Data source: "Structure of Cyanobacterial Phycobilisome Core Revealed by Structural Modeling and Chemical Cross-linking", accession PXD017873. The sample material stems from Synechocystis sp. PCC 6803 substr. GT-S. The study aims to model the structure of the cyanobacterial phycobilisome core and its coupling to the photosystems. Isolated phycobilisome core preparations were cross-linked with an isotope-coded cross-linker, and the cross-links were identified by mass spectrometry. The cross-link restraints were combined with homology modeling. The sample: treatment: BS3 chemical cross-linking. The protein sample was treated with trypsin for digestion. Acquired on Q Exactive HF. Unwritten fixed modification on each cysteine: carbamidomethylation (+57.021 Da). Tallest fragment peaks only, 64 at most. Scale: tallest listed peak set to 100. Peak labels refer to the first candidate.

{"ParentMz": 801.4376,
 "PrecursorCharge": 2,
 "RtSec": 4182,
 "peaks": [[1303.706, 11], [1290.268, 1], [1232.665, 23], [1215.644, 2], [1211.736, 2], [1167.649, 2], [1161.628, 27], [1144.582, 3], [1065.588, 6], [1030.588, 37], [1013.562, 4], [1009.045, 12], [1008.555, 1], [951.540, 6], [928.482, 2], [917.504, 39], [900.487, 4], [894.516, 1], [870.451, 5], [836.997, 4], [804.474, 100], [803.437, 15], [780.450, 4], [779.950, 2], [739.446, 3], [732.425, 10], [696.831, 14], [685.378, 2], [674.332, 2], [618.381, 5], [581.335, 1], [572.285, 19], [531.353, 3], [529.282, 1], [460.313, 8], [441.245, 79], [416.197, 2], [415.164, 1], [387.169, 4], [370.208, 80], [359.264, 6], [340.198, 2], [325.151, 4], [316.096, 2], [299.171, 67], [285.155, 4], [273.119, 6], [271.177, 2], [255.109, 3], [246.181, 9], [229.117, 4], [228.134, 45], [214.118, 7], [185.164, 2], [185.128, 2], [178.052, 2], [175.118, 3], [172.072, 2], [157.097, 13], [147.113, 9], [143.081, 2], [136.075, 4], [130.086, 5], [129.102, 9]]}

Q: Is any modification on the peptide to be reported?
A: Yes: carbamylation on the N-terminus.

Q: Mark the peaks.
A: b4 = 370.208, b5 = 441.245, b3 = 299.171, b2 = 228.134, y9 = 917.504, y10 = 1030.588, y11 = 1161.628, y12 = 1232.665, b6 = 572.285, b1 = 157.097, y13 = 1303.706, y7 = 732.425, a1 = 129.102, y1 = 147.113, y2 = 246.181, y4 = 460.313, internal AAA = 214.118, y3 = 359.264, internal ANS = 273.119, y6 = 618.381, y1-NH3 = 130.086, b9 = 870.451, internal AAAA = 285.155, y10-NH3 = 1013.562, y5 = 531.353, internal ANS-H2O = 255.109, internal AA = 143.081, a3 = 271.177, y12-NH3 = 1215.644

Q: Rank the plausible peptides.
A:
#1 [+43.0058]-IAAAAMINANSATIVK (strong)